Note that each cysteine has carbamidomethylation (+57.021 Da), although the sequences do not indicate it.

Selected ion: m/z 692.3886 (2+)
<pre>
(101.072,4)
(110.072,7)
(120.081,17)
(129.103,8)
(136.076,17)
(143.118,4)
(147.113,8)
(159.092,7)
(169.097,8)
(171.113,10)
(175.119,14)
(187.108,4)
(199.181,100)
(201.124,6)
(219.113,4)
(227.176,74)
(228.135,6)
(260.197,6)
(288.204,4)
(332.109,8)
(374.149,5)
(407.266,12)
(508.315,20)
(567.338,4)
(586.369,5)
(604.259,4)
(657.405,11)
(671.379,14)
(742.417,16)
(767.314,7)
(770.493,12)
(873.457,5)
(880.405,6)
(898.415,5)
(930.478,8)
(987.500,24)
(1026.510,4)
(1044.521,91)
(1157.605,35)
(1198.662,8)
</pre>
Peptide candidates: {"LLIGGGMAYTFLK": "99%"}
Mods: none; Theoretical neutral mass: 1382.7632 Da; Backbone bonds with an ion: 11 of 12; Protein: Phosphoglycerate kinase (pgk, A0ABY3ZB14); Position in protein: 220-232; Precursor neutral mass: 1382.763 Da; Stretches of unproven order: none
Explained peaks: 199.18: a2; 1044.52: y10; 227.18: b2; 1157.61: y11; 987.50: y9; 508.32: y4; 120.08: immonium F; 136.08: immonium Y; 742.42: y6; 671.38: y5; 407.27: y3; 171.11: internal-IG; 930.48: y8; 129.10: y1-H2O; 147.11: y1; 228.14: internal-IGG; 260.20: y2; 873.46: y7; 143.12: internal-IG-CO; 1026.51: y10-H2O

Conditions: Taxon: Streptomyces rimosus subsp. rimosus. Experimental condition: material: cells. Cleavage enzyme: trypsin. Which instrument? Q Exactive HF. Fragment peaks have been charge-reduced to 1+ wherever their charge could be determined.